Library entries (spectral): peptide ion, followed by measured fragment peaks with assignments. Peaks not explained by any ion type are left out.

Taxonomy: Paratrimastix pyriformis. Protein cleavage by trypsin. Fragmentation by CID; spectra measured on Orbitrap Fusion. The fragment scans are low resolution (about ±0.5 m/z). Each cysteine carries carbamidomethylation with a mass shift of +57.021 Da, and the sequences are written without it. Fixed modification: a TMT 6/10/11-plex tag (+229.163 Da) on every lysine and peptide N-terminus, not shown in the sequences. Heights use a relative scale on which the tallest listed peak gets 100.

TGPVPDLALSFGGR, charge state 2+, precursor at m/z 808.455
mass_to_charge=303.25; ab=4; ion=a1+
mass_to_charge=331.34; ab=15; ion=b1+
mass_to_charge=388.31; ab=14; ion=b2+
mass_to_charge=485.32; ab=3; ion=b3+
mass_to_charge=523.24; ab=6; ion=y5+
mass_to_charge=556.37; ab=36; ion=a4+
mass_to_charge=584.33; ab=48; ion=b4+
mass_to_charge=585.24; ab=3; ion=b4+ 13C
mass_to_charge=707.44; ab=9; ion=y7+
mass_to_charge=796.46; ab=92; ion=b6+
mass_to_charge=799.45; ab=57; ion=prec-H2O++
mass_to_charge=820.52; ab=100; ion=y8+
mass_to_charge=909.44; ab=8; ion=b7+
mass_to_charge=935.58; ab=4; ion=y9+
mass_to_charge=952.71; ab=12; ion=a8+
mass_to_charge=980.67; ab=14; ion=b8+
mass_to_charge=1032.57; ab=66; ion=y10+
mass_to_charge=1093.76; ab=13; ion=b9+
mass_to_charge=1162.80; ab=4; ion=b10-H2O+
mass_to_charge=1180.78; ab=7; ion=b10+
mass_to_charge=1228.84; ab=32; ion=y12+
mass_to_charge=1285.93; ab=47; ion=y13+
mass_to_charge=1327.89; ab=3; ion=b11+
mass_to_charge=1441.94; ab=5; ion=b13+
Chance of being right: 0.99

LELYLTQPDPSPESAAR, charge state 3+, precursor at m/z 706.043
mass_to_charge=343.35; ab=9; ion=b1+
mass_to_charge=407.69; ab=9; ion=y8++
mass_to_charge=431.29; ab=14; ion=b5++
mass_to_charge=444.26; ab=8; ion=a2+
mass_to_charge=513.99; ab=100; ion=y10++
mass_to_charge=545.95; ab=16; ion=b7++
mass_to_charge=577.93; ab=15; ion=y11++
mass_to_charge=585.36; ab=9; ion=b3+
mass_to_charge=594.41; ab=4; ion=b8++
mass_to_charge=628.26; ab=7; ion=y12++
mass_to_charge=685.28; ab=73; ion=y13++
mass_to_charge=744.10; ab=5; ion=b11++
mass_to_charge=748.37; ab=23; ion=b4+
mass_to_charge=749.34; ab=11; ion=b4+ 13C
mass_to_charge=814.43; ab=23; ion=y8+
mass_to_charge=815.36; ab=10; ion=y8+ 13C
mass_to_charge=861.52; ab=32; ion=b5+
mass_to_charge=862.61; ab=21; ion=b5+ 13C
mass_to_charge=1026.52; ab=68; ion=y10+
mass_to_charge=1072.70; ab=6; ion=b7-H2O+
mass_to_charge=1090.70; ab=31; ion=b7+
mass_to_charge=1091.75; ab=18; ion=b7+ 13C
Chance of being right: 0.99

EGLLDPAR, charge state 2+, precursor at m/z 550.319
mass_to_charge=175.14; ab=6; ion=y1+
mass_to_charge=325.24; ab=3; ion=y3-H2O+
mass_to_charge=343.33; ab=77; ion=y3+
mass_to_charge=359.25; ab=2; ion=b1+
mass_to_charge=642.35; ab=1; ion=b4+
mass_to_charge=757.46; ab=100; ion=b5+
mass_to_charge=925.53; ab=2; ion=b7+
Chance of being right: 0.99